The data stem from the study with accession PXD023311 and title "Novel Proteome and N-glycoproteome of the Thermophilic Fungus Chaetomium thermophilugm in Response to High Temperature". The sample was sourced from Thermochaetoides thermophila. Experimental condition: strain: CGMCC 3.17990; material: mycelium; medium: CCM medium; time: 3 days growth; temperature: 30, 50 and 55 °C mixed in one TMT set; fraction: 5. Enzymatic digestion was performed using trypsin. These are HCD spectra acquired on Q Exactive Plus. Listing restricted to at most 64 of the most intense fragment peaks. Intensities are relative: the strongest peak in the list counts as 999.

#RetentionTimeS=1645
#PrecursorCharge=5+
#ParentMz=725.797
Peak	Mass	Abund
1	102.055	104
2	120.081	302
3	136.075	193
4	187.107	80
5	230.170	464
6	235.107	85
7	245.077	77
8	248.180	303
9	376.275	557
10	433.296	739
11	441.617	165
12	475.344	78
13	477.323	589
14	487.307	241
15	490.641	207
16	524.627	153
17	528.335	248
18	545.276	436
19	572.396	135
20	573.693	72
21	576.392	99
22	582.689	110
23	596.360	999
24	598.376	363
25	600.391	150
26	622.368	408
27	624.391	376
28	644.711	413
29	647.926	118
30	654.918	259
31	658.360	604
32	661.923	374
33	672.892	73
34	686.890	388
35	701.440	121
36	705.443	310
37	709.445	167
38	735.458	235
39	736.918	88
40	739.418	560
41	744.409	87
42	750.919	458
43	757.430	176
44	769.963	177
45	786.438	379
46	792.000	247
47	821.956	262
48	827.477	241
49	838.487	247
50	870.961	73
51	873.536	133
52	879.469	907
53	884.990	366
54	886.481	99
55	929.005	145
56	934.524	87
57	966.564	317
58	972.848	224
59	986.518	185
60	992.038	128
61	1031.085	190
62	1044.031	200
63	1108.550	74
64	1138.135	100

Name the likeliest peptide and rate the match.
(tmt)-EADIVEK(tmt)EQAADVDDETLK(tmt)ELYGK(tmt), 99%

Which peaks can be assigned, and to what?
immonium E = 102.055, immonium Y = 136.075, whole tag = 230.170, internal-DE = 245.077, y1 = 376.275, y2 = 433.296, internal-EK(tmt) = 487.307, b3 = 545.276, internal-TLK(tmt) = 572.396, y3 = 596.360, y6++ = 598.376, internal-LK(tmt)E = 600.391, b7++ = 622.368, y7++ = 654.918, b4 = 658.360, b8++ = 686.890, internal-ETLK(tmt) = 701.440, y8++ = 705.443, y4 = 709.445, b5-H2O = 739.418, internal-EK(tmt)EQ = 744.409, b9++ = 750.919, b5 = 757.430, y9++ = 769.963, b10++ = 786.438, b11++ = 821.956, y10++ = 827.477, y5 = 838.487, b12-NH3++ = 870.961, b12++ = 879.469, y11++ = 884.990, b13++ = 929.005, y12++ = 934.524, b20+++ = 972.848, b14++ = 986.518, y13++ = 992.038, b15++ = 1044.031, b16++ = 1108.550